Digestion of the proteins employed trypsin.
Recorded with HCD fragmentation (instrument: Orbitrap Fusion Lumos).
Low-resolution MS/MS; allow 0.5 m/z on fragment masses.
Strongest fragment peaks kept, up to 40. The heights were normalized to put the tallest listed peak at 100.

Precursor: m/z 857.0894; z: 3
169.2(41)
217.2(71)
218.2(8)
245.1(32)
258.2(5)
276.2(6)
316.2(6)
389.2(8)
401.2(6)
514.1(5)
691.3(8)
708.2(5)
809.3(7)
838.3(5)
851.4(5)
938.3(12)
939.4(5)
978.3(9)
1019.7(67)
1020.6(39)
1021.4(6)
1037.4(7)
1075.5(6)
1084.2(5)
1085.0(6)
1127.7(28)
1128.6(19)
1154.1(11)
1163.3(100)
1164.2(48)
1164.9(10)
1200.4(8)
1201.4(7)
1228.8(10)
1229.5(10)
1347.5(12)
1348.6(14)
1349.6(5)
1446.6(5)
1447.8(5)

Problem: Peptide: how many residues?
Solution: 22 residues long.

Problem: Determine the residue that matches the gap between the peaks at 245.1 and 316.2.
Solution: Taking the difference yields 71.1, in agreement with alanine (A), residue mass 71.0.

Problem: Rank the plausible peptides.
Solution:
#1 LMASEPLDEHVFYVETYGVIEK [99%]

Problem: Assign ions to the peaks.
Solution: y2 at 276.2, y3 at 389.2, y6 at 708.2, y7 at 809.3, y8 at 938.3, y9 at 1037.4, y10 at 1200.4, y11 at 1347.5, y12 at 1446.6, y17(2+) at 1019.7, y18(2+) at 1084.2, y19(2+) at 1127.7, y20(2+) at 1163.3, y21(2+) at 1228.8, b2 at 245.1, b3 at 316.2, y2-H2O at 258.2, y6-NH3 at 691.3, y20-H2O(2+) at 1154.1, b5-H2O at 514.1, a2 at 217.2, y8+i at 939.4, y10+i at 1201.4

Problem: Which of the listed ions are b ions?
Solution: b2 and b3.

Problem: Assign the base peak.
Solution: The annotation at m/z 1163.3 is y20(2+), which stands for the last 20 residues (ASEPLDEHVFYVETYGVIEK), charge 2+.

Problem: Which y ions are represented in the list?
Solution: y2, y3, y6, y7, y8, y9, y10, y11, y12, y17, y18, y19, y20 and y21.

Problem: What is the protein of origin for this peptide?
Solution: Matrilin-3 (A0A8D1X8N0), residues 260 to 281; it is shared, with other genes numbering 13.